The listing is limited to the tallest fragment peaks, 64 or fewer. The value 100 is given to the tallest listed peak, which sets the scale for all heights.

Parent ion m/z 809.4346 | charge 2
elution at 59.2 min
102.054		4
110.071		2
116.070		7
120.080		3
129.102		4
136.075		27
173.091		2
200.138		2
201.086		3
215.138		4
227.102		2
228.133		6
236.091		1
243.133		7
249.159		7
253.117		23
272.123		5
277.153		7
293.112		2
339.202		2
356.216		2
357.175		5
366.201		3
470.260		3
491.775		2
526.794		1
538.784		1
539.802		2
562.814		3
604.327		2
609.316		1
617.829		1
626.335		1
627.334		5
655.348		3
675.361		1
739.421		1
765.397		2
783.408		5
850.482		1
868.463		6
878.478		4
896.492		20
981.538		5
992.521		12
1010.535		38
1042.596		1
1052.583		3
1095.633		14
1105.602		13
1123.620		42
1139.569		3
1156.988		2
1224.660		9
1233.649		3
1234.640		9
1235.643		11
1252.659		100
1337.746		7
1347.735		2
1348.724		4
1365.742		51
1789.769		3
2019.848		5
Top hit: EAAINRQINLELYA, probability 99%
Modified residues: none
Calculated monoisotopic mass: 1616.8522 Da
Mass error: +1.5 ppm
Matched intensity: 84%
Bond coverage: 10 of 13
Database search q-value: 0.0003
Neutral mass: 1616.855 Da
Peak assignments: 253.117 (y2), 366.201 (y3), 1233.649 (y10), 201.086 (b2), 272.123 (b3), 655.348 (b6), 783.408 (b7), 896.492 (b8), 1010.535 (b9), 1123.620 (b10), 1252.659 (b11), 1365.742 (b12), 765.397 (b7-H2O), 878.478 (b8-H2O), 992.521 (b9-H2O), 1105.602 (b10-H2O), 1234.640 (b11-H2O), 1235.643 (b11-NH3), 617.829 (b11-H2O(2+)), 1347.735 (b12-H2O), 1348.724 (b12-NH3), 102.054 (a1), 173.091 (a2), 1224.660 (a11), 1337.746 (a12), 200.138 (int. IN-CO), 215.138 (int. LE-CO), 228.133 (int. IN), 243.133 (int. LE), 249.159 (int. LY-CO), 277.153 (int. LY), 356.216 (int. LEL), 357.175 (int. NLE), 470.260 (int. INLE), 136.075 (Y immonium)

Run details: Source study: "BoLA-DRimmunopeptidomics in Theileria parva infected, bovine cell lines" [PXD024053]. The specimen is from Bos taurus. Cell lysis, BoLA-I depletion then BoLA-DR immunoaffinity capture (ILA-21), acid elution, RP-HPLC fractionation with odd/even pooling; nanoLC-MS/MS on PepMap C18, HCD top20 on Orbitrap Fusion Lumos or Q Exactive HF-X. The peptides were analyzed without enzymatic digestion.